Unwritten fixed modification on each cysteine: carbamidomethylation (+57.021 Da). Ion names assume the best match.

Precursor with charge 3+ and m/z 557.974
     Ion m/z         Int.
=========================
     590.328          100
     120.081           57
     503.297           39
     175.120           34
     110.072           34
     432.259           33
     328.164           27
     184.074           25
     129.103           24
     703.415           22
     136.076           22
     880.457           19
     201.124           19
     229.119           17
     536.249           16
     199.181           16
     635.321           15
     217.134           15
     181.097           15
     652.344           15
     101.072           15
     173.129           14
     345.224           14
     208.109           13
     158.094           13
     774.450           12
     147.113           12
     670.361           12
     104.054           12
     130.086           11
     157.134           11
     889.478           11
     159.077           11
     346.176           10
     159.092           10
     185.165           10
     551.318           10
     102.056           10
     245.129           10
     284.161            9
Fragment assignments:
* 101.072 = a(1)
* 120.081 = imm. F
* 158.094 = y(1)-NH3
* 159.077 = int. SA
* 173.129 = int. TV-CO
* 175.120 = y(1)
* 201.124 = int. TV
* 208.109 = b(2)-H2O
* 217.134 = int. PF-CO
* 229.119 = int. LD
* 245.129 = int. PF
* 345.224 = y(3)
* 346.176 = int. PFT
* 432.259 = y(4)
* 503.297 = y(5)
* 551.318 = y(11)^2
* 590.328 = y(6)
* 652.344 = b(6)-H2O
* 670.361 = b(6)
* 703.415 = y(7)
* 774.450 = y(8)
* 880.457 = b(8)-H2O
* 889.478 = y(9)
Proposed peptide: QPPFTVLDALSASGLR
Probability: 99%
PTMs: none
Elemental formula: C75H122N20O23
Cleavages seen: 10 of 15
Protein: tRNA (guanine(26)-N(2))-dimethyltransferase (NCU06336, Q7S9X0)
Protein positions: 206-221
Species: Neurospora crassa
Neutral mass: 1670.900 Da

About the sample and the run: The biological source of the sample is Neurospora crassa. Conditions of this sample: strain: FGSC 2489; genotype: wild type; medium: Vogel's salts, pre-grown on 2% sucrose; treatment: cellobiose; dose: 0.5%; time: 2 minute. Proteolysis was carried out with trypsin. For these measurements the instrument was Q Exactive.